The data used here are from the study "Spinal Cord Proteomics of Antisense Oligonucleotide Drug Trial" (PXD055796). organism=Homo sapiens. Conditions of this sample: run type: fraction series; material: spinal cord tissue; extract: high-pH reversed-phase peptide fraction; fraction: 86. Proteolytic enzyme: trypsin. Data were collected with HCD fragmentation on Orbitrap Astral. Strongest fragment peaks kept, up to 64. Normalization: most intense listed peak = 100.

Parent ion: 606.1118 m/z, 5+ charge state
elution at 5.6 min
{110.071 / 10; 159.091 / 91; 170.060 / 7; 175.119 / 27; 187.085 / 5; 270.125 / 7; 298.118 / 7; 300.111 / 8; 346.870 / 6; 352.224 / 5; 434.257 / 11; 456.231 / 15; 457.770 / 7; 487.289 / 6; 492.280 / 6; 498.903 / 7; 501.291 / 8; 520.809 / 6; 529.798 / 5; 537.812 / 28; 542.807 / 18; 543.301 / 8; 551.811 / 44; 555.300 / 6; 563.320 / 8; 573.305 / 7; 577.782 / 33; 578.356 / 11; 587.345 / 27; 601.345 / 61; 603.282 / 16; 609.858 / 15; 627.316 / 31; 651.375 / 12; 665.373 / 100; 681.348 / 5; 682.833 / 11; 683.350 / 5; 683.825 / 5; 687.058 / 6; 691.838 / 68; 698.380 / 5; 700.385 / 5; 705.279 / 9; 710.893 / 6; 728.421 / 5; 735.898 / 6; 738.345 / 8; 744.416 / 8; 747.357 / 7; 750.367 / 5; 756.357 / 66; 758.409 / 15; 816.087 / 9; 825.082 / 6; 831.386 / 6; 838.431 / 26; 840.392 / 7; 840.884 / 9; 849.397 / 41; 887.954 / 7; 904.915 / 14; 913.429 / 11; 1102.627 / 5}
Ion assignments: 665.373 (b(9)^2), 159.091 (Imm-W), 691.838 (y(11)^2), 756.357 (y(12)^2), 601.345 (b(8)^2), 551.811 (b(7)^2), 849.397 (y(13)^2), 577.782 (y(9)^2), 627.316 (y(10)^2), 175.119 (y(1)), 838.431 (y(7)), 542.807 (b(7)-H2O^2), 456.231 (y(4)), 758.409 (b(10)^2), 904.915 (y(14)-NH3^2), 434.257 (b(1)), 913.429 (y(14)^2), 682.833 (y(11)-H2O^2), 110.071 (Imm-H), 840.884 (y(13)-NH3^2), 543.301 (b(7)-NH3^2), 501.291 (b(6)^2), 840.392 (y(13)-H2O^2), 457.770 (b(5)^2), 747.357 (y(12)-H2O^2), 555.300 (y(5)), 492.280 (b(6)-H2O^2), 352.224 (b(3)^2), 1102.627 (b(7))
Candidate peptides:
* [+304.2071]-EIRPNSTVQWEEVC[+57.0215]RPWVSGHR | 0.99
PTMs: a TMTpro tag on the N-terminus and carbamidomethylation on C14
Theoretical neutral mass: 3025.5265 Da
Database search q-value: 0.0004
Source protein: Coagulation factor XIII A chain (F13A1, P00488)
Location: 683-704
Measured neutral mass: 3025.523 Da